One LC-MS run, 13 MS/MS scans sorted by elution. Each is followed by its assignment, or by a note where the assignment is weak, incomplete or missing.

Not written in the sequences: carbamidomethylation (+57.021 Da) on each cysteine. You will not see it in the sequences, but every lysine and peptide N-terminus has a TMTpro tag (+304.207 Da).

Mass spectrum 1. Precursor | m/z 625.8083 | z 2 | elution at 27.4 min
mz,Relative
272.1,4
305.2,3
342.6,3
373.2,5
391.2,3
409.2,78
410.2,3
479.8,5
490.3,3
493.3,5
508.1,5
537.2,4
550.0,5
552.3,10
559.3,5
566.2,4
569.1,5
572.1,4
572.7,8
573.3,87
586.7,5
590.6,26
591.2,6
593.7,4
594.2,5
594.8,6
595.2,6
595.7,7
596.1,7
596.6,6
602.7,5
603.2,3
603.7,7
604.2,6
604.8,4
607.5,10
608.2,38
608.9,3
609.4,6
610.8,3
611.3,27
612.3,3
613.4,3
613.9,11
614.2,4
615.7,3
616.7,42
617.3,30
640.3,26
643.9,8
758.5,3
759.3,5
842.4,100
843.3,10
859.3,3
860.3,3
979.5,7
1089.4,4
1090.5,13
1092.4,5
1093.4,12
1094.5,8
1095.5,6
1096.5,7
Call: GYDSDHPR
Conf.: strong
Fragment ions:
842.4,b5
409.2,y3
616.7,parent-H2O^2+
611.3,y5
640.3,b3
843.3,b5 13C
979.5,b6
594.2,y5-NH3
272.1,y2
410.2,y3 13C
391.2,y3-H2O

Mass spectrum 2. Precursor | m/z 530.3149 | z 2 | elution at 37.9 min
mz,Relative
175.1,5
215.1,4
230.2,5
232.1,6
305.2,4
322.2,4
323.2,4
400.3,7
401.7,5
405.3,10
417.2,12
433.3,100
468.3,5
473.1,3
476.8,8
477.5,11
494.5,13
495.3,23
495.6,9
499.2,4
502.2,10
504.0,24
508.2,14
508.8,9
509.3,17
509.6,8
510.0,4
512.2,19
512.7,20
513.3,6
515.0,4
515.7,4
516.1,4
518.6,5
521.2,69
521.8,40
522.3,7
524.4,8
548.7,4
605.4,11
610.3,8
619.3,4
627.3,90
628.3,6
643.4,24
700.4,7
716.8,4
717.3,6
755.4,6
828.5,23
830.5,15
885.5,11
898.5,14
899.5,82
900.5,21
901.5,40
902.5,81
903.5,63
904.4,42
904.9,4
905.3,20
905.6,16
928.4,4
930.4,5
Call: QPLGQGR
Conf.: very strong
Source protein: Putative integral membrane protein (KY5_3839, A0A291QBJ5)
Fragment ions:
433.3,b1
627.3,y6
521.2,parent-H2O^2+
643.4,b3
828.5,b5
417.2,y4
885.5,b6
502.2,a2
405.3,a1
610.3,y6-NH3
700.4,b4
628.3,y6 13C
232.1,y2
175.1,y1
215.1,y2-NH3

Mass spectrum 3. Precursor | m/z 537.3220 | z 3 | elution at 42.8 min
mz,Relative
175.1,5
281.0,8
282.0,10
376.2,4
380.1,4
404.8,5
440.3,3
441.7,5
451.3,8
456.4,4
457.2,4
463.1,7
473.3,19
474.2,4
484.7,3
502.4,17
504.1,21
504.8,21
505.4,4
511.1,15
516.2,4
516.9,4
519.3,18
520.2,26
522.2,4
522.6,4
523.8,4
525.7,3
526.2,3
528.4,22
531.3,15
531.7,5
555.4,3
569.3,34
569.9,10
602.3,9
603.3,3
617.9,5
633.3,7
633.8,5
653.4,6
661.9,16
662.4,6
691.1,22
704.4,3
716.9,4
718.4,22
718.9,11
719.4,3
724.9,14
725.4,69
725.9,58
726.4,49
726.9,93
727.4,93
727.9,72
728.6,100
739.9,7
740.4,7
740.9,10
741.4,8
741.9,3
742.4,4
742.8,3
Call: AKAEEQGLR
Conf.: strong
Source protein: Ketol-acid reductoisomerase (NADP(+)) (ilvC, A0ABY3WLM2)
Fragment ions:
569.3,b5^2+
718.4,b8^2+
504.8,b4^2+
473.3,y4
661.9,b7^2+
531.3,parent-H2O^3+
602.3,y5
617.9,y8^2+
175.1,y1
376.2,b1
474.2,y4 13C
603.3,y5 13C

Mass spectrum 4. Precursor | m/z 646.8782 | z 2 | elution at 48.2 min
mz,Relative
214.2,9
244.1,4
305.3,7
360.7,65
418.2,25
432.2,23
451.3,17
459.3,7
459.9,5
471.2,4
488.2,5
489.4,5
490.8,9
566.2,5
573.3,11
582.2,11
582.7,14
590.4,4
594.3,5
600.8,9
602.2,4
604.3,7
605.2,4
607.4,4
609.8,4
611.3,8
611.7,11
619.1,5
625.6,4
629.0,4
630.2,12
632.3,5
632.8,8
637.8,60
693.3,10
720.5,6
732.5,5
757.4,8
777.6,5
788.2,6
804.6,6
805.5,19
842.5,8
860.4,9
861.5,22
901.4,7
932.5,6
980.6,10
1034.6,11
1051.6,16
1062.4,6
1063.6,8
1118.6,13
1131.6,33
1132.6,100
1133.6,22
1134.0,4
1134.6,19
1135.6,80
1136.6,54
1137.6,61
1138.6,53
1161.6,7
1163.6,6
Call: SALTALAEGR
Conf.: weak
Other contenders: SLARELGSR, very weak; LATAAERTR, very weak
The evidence is split between these peptides.
Fragment ions (first sequence):
637.8,parent-H2O^2+
432.2,y4
861.5,b6
451.3,y9^2+
1118.6,b9
214.2,y2-H2O
901.4,y9
932.5,b7

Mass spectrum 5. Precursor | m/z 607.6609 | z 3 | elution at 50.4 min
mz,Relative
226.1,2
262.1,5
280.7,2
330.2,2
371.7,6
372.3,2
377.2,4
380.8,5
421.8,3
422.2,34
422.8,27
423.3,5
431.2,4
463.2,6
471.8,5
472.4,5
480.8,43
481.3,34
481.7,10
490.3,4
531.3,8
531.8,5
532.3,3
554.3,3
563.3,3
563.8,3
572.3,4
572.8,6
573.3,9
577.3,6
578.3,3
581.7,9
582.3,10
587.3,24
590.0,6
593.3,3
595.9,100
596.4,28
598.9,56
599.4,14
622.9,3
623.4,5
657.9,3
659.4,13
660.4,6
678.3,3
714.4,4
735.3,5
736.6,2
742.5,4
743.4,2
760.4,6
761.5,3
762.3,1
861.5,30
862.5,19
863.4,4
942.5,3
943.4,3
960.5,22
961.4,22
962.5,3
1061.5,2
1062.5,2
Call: GTPVTTPQGTSLDSR
Conf.: very strong
Source protein: TolB protein (KY5_0227c, A0A291Q171)
Fragment ions:
480.8,y9^2+
861.5,b6
960.5,y9
862.5,b6 13C
659.4,b4
581.7,y11^2+
573.3,y11-NH3^2+ or y11-H2O^2+
531.3,y10^2+
577.3,y5
760.4,b5
735.3,y7
262.1,y2
490.3,y4
742.5,b5-H2O
377.2,y3
578.3,y5 13C
942.5,y9-H2O
761.5,b5 13C
678.3,y6
743.4,b5-H2O 13C
1061.5,y10

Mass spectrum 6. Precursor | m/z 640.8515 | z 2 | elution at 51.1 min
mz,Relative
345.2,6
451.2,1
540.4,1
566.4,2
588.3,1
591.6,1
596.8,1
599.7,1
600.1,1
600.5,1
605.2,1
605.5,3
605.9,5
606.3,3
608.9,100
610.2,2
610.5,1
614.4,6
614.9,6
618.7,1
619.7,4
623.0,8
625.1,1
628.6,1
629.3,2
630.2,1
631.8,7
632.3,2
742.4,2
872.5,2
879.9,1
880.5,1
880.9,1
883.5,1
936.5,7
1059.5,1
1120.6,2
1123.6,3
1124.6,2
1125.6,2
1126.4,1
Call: QM(+15.99)LQDLGR
Conf.: strong
Source protein: RNA polymerase sigma factor SigA (sigA, A0A291QGY4)
Fragment ions:
936.5,b5
631.8,parent-H2O^2+
345.2,y3

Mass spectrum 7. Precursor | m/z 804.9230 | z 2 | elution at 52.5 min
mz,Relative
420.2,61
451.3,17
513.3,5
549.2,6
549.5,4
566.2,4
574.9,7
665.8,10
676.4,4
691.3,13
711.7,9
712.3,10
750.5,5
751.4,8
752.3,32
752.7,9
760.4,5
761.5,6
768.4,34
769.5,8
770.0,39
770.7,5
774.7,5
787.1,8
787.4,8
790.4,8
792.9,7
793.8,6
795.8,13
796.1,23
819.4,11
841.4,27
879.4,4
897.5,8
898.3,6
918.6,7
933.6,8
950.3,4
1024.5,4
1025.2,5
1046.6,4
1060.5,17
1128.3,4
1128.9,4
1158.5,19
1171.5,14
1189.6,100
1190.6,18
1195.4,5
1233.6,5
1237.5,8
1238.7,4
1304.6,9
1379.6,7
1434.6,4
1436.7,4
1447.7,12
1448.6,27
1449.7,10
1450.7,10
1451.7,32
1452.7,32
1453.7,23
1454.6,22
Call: DEYEGPYK
Conf.: very strong
Source protein: ABC transport protein BldKB (KY5_5222c, A0A291QEL2)
Fragment ions:
1189.6,y7
420.2,b1
768.4,y4
841.4,b4
796.1,parent-H2O^2+
1158.5,b7
1190.6,y7 13C
1060.5,y6
451.3,y1
712.3,b3
769.5,y4 13C
897.5,y5
751.4,y4-NH3
549.2,b2
750.5,y4-H2O
879.4,y5-H2O

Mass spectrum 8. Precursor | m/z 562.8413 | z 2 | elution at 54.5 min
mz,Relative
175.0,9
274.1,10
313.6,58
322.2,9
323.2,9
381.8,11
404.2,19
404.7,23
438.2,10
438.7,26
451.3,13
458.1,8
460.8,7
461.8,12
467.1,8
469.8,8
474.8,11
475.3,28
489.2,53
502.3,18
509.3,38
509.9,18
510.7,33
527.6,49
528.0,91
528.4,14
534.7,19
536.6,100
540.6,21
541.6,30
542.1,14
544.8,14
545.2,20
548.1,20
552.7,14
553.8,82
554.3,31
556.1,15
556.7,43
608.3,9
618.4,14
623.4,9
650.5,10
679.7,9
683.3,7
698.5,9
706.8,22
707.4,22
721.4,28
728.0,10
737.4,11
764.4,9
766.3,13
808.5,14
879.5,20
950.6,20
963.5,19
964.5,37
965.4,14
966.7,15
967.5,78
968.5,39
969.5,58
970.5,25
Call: VAVYAAAR
Conf.: strong
Source protein: Uncharacterized protein (KY5_0196, A0A291Q141)
Fragment ions:
553.8,parent-H2O^2+
721.4,y7
475.3,b2
879.5,b6
950.6,b7
404.2,b1
808.5,b5
737.4,b4
650.5,y6
175.0,y1

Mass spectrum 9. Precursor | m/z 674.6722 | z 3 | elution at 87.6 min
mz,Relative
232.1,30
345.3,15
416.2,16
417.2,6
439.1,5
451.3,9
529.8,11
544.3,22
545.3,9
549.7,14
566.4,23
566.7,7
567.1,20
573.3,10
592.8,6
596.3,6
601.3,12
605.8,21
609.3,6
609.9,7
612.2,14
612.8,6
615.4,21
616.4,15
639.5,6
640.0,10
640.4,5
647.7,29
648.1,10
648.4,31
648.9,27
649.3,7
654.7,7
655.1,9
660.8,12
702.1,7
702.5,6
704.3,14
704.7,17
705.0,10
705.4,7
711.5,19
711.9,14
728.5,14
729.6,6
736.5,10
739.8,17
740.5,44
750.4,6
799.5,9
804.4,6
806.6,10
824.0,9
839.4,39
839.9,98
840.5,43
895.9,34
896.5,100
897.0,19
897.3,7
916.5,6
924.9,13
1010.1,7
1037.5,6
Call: DEAGEACWALAQALGR
Conf.: strong
Source protein: Novel STAND NTPase 1 domain-containing protein (KY5_6430, A0A291QIR0)
Fragment ions:
839.9,b13^2+
895.9,b14^2+
232.1,y2
647.7,b9^2+
544.3,y5
615.4,y6
711.5,y7-NH3
739.8,b11^2+
704.7,b10^2+
416.2,y4
345.3,y3
612.2,b8^2+
728.5,y7
924.9,b15^2+
573.3,y10^2+
545.3,y5 13C
799.5,y8
702.1,y13^2+
1037.5,b7
729.6,y7 13C
417.2,y4 13C

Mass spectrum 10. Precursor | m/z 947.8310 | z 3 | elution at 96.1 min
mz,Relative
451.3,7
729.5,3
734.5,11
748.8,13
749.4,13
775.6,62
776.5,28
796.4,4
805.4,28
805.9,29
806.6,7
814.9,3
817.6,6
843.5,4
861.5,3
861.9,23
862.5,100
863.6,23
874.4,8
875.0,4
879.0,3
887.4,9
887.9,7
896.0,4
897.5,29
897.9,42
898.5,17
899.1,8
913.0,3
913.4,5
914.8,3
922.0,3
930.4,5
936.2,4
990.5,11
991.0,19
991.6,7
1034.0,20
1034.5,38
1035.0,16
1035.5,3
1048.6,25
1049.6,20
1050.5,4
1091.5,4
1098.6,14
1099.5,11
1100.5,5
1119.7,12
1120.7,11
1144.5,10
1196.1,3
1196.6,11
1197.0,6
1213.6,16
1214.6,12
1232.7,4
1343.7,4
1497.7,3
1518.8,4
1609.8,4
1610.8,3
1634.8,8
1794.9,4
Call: GEDETYVDPDALIAWSPNLK
Conf.: strong
Source protein: DUF124 domain-containing protein (KY5_5317, A0A291QFW6)
Fragment ions:
862.5,y5
775.6,y4
897.9,b14^2+
1034.5,b16^2+
776.5,y4 13C
805.4,b12^2+
1048.6,y6
863.6,y5 13C
861.9,b13^2+
1049.6,y6 13C
991.0,b15^2+
1213.6,b8
1098.6,b7
748.8,b11^2+
1214.6,b8 13C
1119.7,y7
1099.5,b7 13C
451.3,y1
1232.7,y8
1609.8,b12
796.4,b12-H2O^2+
1196.1,b19^2+
814.9,y12^2+
1610.8,b12 13C
922.0,y14^2+
913.0,y14-H2O^2+

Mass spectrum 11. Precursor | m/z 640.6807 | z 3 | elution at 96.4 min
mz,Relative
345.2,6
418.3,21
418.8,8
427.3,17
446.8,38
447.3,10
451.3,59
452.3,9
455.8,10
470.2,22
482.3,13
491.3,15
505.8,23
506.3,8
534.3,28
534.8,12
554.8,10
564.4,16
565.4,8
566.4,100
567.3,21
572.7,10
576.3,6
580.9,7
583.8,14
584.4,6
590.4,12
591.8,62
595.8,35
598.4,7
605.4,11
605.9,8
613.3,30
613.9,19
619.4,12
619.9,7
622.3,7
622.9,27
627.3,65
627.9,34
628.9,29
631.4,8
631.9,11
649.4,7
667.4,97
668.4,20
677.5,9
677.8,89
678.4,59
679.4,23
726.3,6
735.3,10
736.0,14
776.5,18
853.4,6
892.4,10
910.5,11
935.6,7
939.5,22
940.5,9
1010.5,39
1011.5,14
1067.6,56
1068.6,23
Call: WVWYAGWTDK
Conf.: very strong
Fragment ions:
566.4,y2
667.4,y3
677.8,b8^2+
627.3,b7^2+
451.3,y1
1067.6,b6
1010.5,b5
534.3,b6^2+
505.8,b5^2+
1068.6,b6 13C
939.5,b4
567.3,y2 13C
668.4,y3 13C
776.5,b3
427.3,y4^2+
491.3,b1 or y6^2+
1011.5,b5 13C
590.4,b2
910.5,y5
455.8,y5^2+
892.4,y5-H2O
735.3,b9^2+
572.7,y7^2+
940.5,b4 13C
452.3,y1 13C
649.4,y3-H2O
726.3,b9-H2O^2+
853.4,y4

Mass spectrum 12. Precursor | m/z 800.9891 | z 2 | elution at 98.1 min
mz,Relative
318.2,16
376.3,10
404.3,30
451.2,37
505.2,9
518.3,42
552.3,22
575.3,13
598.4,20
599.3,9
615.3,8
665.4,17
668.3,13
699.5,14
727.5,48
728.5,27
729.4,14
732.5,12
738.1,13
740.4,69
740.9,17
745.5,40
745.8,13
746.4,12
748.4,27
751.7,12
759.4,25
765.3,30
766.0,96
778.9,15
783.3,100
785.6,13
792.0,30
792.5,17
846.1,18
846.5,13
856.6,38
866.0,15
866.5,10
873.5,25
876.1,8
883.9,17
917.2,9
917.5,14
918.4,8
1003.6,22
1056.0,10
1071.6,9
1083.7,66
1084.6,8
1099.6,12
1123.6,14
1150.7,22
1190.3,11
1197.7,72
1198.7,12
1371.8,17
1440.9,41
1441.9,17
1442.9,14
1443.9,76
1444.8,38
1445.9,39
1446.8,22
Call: VNPLQFFK
Conf.: very strong
Source protein: Proton/glutamate symport protein, Sodium/glutamate symport protein (KY5_4608, A0A291QDP6)
Fragment ions:
1197.7,y7
1083.7,y6
727.5,y3-H2O
518.3,b2
745.5,y3
856.6,b5
451.2,y1
404.3,b1
792.0,parent-H2O^2+
873.5,y4
1150.7,b7
1003.6,b6
598.4,y2
1198.7,y7 13C
376.3,a1
599.3,y2 13C
1084.6,y6 13C
615.3,b3

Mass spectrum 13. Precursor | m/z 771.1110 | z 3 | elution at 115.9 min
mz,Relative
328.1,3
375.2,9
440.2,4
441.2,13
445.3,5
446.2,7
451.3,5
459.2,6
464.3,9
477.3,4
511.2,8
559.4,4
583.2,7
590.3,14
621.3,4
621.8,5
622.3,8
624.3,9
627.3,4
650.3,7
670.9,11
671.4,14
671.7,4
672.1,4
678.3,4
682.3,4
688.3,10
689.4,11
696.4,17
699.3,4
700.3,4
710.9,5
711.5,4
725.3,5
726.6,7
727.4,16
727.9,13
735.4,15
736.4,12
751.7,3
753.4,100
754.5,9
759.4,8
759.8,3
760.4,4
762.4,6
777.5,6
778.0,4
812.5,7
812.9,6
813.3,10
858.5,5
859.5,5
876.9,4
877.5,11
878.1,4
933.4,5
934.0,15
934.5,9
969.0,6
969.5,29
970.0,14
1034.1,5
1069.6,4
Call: ELPAGQLVEVLVAELAEAR
Conf.: strong
Source protein: Probable nitronate monooxygenase (KY5_2668c, A0A291Q843)
Fragment ions:
969.5,b16^2+
727.4,b11^2+
934.0,b15^2+
670.9,b10^2+
877.5,b14^2+
688.3,y6
375.2,y3
759.4,y7
446.2,y4
858.5,y8
559.4,y5

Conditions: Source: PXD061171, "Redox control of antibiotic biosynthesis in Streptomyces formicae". Sample: Streptomyces formicae. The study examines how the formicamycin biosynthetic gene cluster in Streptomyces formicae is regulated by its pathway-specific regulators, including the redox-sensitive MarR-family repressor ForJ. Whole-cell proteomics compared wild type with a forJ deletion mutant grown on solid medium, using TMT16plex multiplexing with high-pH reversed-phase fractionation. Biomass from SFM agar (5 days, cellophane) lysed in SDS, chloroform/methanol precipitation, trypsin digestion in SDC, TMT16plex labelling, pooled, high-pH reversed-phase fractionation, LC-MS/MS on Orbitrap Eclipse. The sample: material: whole-cell biomass; medium: SFM agar; time: 5 days growth. The sample was digested using trypsin. Instrument: Orbitrap Eclipse (fragmentation by CID). The fragment scans are low resolution (about ±0.5 m/z).